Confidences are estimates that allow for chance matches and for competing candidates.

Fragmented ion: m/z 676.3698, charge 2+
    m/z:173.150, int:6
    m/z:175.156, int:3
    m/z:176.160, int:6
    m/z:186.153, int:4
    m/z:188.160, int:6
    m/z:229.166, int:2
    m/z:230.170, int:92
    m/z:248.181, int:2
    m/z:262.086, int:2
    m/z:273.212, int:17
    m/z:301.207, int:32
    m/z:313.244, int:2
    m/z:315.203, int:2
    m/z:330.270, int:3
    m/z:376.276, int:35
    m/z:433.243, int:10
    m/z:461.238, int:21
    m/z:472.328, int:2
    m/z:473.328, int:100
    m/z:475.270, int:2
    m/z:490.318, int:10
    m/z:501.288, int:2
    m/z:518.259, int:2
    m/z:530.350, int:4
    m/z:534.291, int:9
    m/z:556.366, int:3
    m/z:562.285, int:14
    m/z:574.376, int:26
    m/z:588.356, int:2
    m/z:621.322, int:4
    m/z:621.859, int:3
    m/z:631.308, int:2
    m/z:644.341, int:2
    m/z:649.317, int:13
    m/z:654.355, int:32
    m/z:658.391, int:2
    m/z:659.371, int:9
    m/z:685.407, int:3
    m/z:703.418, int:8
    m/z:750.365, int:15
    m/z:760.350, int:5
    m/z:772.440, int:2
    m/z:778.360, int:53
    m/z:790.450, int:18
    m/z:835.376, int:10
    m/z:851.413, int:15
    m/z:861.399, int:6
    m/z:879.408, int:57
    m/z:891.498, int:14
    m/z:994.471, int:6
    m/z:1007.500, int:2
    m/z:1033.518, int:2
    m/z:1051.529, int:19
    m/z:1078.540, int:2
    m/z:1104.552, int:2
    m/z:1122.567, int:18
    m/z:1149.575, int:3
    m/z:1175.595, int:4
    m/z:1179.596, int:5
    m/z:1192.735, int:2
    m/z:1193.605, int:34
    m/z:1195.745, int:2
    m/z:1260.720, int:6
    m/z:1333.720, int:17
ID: [TMT6plex]-AC[Carbamidomethyl]TSETPK[TMT6plex] [99%]
Calculated mass: 1350.7219 Da | Precursor mass error: +2.3 ppm | Cleavages seen: 7 of 7 | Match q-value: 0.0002 | Precursor neutral mass: 1350.725 Da | Stretches of unproven order: none
Fragment ions: 230.170 intact tag | 262.086 int C[Carbamidomethyl]T | 273.212 a1 | 301.207 b1 | 376.276 y1 | 433.243 a2 | 461.238 b2 | 473.328 y2 | 534.291 a3 | 556.366 y3-H2O | 562.285 b3 | 574.376 y3 | 621.322 a4 | 631.308 b4-H2O | 649.317 b4 | 685.407 y4-H2O | 703.418 y4 | 750.365 a5 | 760.350 b5-H2O | 772.440 y5-H2O | 778.360 b5 | 790.450 y5 | 851.413 a6 | 861.399 b6-H2O | 879.408 b6 | 891.498 y6 | 1033.518 y7-H2O | 1051.529 y7

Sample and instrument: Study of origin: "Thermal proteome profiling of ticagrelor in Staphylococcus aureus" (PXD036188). The sample material stems from Staphylococcus aureus. The sample: tmt mix: ticagrelor doses and temperatures (2D thermal proteome profiling). Enzyme: trypsin. The peptides were measured on Q Exactive.